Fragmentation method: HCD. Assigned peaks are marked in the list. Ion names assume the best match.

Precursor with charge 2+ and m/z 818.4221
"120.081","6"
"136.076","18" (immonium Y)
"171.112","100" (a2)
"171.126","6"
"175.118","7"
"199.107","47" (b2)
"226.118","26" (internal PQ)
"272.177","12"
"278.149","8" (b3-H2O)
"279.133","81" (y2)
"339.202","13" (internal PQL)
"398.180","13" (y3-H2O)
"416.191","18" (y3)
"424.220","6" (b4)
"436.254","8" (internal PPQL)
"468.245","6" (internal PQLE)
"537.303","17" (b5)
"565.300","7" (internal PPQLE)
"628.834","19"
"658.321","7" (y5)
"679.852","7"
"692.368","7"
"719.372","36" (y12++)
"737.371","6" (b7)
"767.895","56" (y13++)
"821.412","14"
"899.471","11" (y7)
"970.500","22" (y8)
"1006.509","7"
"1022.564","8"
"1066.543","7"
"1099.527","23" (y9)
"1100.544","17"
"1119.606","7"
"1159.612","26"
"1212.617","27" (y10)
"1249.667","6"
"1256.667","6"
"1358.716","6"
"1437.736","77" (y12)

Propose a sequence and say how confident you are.
  TPPQLEALQELHPY (0.99)

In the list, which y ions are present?
y2, y3, y5, y7, y8, y9, y10, y12 and y13.